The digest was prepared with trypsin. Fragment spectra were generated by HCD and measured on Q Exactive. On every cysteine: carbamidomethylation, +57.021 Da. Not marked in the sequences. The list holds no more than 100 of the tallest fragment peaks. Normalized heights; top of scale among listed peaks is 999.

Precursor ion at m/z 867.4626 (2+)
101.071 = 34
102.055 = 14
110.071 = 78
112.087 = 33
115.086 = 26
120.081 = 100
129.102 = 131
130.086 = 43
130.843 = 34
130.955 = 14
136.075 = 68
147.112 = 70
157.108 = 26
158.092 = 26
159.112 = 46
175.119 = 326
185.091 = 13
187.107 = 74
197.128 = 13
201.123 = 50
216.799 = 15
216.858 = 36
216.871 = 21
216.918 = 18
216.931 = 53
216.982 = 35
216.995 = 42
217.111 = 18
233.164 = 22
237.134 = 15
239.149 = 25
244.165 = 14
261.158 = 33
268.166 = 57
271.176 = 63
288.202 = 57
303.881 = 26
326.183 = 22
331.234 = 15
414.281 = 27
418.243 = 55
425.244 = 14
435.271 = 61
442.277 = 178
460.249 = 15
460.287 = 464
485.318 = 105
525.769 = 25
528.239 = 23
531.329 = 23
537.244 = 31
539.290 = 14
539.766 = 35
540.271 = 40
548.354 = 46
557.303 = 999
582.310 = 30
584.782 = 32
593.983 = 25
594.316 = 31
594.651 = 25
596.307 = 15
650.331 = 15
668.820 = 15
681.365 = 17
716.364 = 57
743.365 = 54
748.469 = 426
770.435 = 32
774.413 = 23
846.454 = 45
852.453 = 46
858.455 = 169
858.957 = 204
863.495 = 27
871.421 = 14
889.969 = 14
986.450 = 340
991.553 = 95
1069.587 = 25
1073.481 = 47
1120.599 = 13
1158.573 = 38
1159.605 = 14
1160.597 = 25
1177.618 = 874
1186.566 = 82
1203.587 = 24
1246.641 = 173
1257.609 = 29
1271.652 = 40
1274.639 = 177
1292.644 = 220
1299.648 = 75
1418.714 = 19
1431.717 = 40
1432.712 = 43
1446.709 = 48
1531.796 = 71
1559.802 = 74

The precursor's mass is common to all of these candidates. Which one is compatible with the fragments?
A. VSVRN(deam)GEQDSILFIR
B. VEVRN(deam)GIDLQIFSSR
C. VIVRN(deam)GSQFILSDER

Candidate A. For the b and y ions, the match counts are 24 for A, 2 for B and 2 for C.

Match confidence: secure
Peak labels: {"y1": 175.119, "y2": 288.202, "y3": 435.271, "y4": 548.354, "y6": 748.469, "y7": 863.495, "y8": 991.553, "y9": 1120.599, "y10": 1177.618, "y11": 1292.644, "y13++": 774.413, "b2": 187.107, "b4": 442.277, "b5": 557.303, "b7": 743.365, "b8": 871.421, "b9": 986.450, "b10": 1073.481, "b10++": 537.244, "b11": 1186.566, "b12": 1299.648, "b12++": 650.331, "b13": 1446.709, "b14": 1559.802, "y1-H2O": 157.108, "y1-NH3": 158.092, "y2-NH3": 271.176, "y3-NH3": 418.243, "y4-NH3": 531.329, "y10-H2O": 1159.605, "y10-NH3": 1160.597, "y11-H2O": 1274.639, "y12-NH3": 1431.717, "y12-NH3++": 716.364, "b3-H2O": 268.166, "b5-H2O": 539.290, "b5-NH3": 540.271, "b6-H2O": 596.307, "b10-H2O++": 528.239, "b11-H2O++": 584.782, "a2": 159.112, "a4": 414.281, "a11": 1158.573, "a12": 1271.652, "a13": 1418.714, "p-H2O++": 858.455, "int(SI)": 201.123, "int(LF-CO)": 233.164, "int(LF)": 261.158, "imm(Q)": 101.071, "imm(E)": 102.055, "imm(R-NH3)": 112.087, "imm(F)": 120.081, "p-H2O++ M+1": 858.957, "y12-NH3 M+1": 1432.712}